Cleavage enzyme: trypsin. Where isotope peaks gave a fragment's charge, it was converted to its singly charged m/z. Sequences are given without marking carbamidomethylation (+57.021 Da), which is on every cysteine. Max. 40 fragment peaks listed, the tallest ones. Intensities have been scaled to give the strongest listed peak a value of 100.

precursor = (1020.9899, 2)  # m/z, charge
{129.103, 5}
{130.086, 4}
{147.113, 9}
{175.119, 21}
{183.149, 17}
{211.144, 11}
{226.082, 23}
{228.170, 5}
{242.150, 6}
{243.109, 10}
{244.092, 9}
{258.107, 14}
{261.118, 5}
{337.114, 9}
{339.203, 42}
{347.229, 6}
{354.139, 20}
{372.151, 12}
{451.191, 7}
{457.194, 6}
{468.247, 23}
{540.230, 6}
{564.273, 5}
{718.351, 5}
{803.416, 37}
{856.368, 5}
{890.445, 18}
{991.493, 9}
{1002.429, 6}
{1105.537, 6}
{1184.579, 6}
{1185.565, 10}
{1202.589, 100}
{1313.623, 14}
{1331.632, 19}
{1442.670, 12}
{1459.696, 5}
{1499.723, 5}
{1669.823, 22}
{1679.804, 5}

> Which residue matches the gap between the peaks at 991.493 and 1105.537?
A residue mass of 114.043, that of asparagine (N), matches the observed gap of 114.044.

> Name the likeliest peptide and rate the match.
1) ENQPLQEPNTSPTEETVK (confidence 0.99)

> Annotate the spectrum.
y11 1202.589
int(QPL) 339.203
y7 803.416
int(PLQE) 468.247
b2-H2O 226.082
y15 1669.823
b3-H2O 354.139
y12 1331.632
y8 890.445
int(PL-CO) 183.149
y12-H2O 1313.623
int(QE) 258.107
b3 372.151
y13-NH3 1442.670
int(PL) 211.144
int(NQ) 243.109
y11-NH3 1185.565
b2 244.092
y1 147.113
y9 991.493
b4-H2O 451.191
int(PTEE) 457.194
int(LQ) 242.150
y3 347.229
y11-H2O 1184.579
y10 1105.537
b5-H2O 564.273
y2-H2O 228.170
y13 1459.696
y1-H2O 129.103
y1-NH3 130.086

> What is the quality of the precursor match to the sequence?
The calculated m/z is 1020.9896, so the error is +0.2 ppm.

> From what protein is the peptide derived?
Daxx-like protein (LOC118262969, A0A9R0CVK3, Spodoptera frugiperda), residues 789 to 806.